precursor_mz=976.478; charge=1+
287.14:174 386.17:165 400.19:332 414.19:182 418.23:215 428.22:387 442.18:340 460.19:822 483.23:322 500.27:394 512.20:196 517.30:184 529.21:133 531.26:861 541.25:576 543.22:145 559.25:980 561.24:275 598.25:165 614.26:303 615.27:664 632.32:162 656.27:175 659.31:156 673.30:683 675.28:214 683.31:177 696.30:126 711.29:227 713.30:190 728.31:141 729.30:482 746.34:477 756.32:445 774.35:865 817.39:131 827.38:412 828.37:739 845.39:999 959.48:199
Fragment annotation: 418.23 [y4] | 517.30 [y5] | 632.32 [y6] | 460.19 [b5] | 559.25 [b6] | 673.30 [b7] | 774.35 [b8] | 845.39 [b9] | 500.27 [y5-NH3] | 746.34 [y7-NH3] | 442.18 [b5-H2O] | 541.25 [b6-H2O] | 656.27 [b7-NH3] | 827.38 [b9-H2O] | 828.37 [b9-NH3] | 531.26 [a6] | 817.39 [a9] | 287.14 [internal NTA]
Likeliest peptide: GGVMDVNTAL [0.99]
Modifications: none
Molecular formula: C40H69N11O15S
Share of listed intensity explained: 62%
Bonds covered: 6 of 9
Protein: Small ribosomal subunit protein eS12 (RPS12, P25398)
Residues: 9-18
Order not shown by the fragments: G1-M4

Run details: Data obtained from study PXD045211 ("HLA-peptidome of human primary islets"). Organism: Homo sapiens. Sample details: material: pancreatic islets; clinical group: non-diabetic donor; treatment: none (untreated); extract: HLA class I-bound peptides (W6/32 immunoprecipitation). No protease digestion was performed before the peptides were measured. Analysis was carried out on timsTOF SCP.